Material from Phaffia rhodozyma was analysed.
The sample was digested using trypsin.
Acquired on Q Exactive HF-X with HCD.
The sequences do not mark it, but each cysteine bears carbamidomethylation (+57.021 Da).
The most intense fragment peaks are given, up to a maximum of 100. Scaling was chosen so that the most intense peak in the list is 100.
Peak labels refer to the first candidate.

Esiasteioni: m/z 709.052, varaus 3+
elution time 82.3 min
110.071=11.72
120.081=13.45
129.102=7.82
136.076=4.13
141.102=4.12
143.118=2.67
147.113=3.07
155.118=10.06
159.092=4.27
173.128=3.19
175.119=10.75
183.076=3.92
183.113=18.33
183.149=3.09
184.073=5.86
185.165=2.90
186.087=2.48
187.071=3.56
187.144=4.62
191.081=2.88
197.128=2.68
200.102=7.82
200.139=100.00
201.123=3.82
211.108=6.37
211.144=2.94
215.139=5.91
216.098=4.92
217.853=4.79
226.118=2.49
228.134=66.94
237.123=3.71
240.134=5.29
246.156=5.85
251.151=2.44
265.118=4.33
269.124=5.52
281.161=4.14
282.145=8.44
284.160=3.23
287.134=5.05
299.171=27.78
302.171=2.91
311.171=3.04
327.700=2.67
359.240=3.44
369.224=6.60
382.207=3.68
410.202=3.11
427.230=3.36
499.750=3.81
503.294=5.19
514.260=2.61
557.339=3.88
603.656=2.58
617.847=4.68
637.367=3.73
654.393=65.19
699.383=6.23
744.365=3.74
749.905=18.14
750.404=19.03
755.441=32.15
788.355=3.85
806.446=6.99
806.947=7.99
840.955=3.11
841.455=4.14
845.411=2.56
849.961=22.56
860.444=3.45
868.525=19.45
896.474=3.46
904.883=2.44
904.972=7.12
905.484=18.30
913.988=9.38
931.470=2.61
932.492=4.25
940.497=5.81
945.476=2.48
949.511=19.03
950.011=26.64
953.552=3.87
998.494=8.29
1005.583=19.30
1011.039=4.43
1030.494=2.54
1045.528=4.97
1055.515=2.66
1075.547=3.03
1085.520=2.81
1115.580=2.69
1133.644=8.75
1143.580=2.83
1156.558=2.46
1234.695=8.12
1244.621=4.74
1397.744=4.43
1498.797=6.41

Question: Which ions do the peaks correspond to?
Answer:
mz,ion
110.071,imm H
136.076,imm Y
173.128,internal SI-CO
175.119,y1
183.113,internal SI-H2O
187.144,internal IT-CO
197.128,internal IT-H2O
200.102,internal AQ
200.139,a2
201.123,internal SI
211.108,b2-NH3
215.139,internal IT
216.098,internal QS
228.134,b2
237.123,internal TY-CO
246.156,y2
251.151,internal HL
265.118,internal TY
269.124,internal AQS-H2O
281.161,b3-H2O
282.145,b3-NH3
284.160,internal SIT-H2O
287.134,internal AQS
299.171,b3
302.171,internal SIT
327.700,y6++
359.240,y3
410.202,b4-NH3
427.230,b4
503.294,y9++
514.260,b5
557.339,y5
617.847,y11++
637.367,y6-NH3
654.393,y6
699.383,y12++
749.905,y13++
750.404,y13++ M+1
755.441,y7
806.446,y14++
806.947,y14++ M+1
840.955,y15-H2O++
841.455,y15-NH3++
849.961,y15++
868.525,y8
905.484,y16-NH3++
913.988,y16++
940.497,b17++
949.511,y17++
950.011,y17++ M+1
1005.583,y9
1133.644,y10
1234.695,y11
1397.744,y12
1498.797,y13

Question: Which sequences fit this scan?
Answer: NLAQSITYTQHLTPPTIAR
Reliability: 0.99

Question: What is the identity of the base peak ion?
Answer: Assignment for m/z 200.139: a2, i.e. the first 2 residues (NL), charge 1+, minus CO.

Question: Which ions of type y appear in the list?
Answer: y1, y2, y3, y5, y6, y7, y8, y9, y10, y11, y12, y13, y14, y15, y16 and y17.

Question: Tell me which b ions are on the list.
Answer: b2, b3, b4, b5 and b17.

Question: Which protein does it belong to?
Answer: WD40 repeat stress protein/actin interacting protein (A0A0F7SWD4), residues 47 to 65.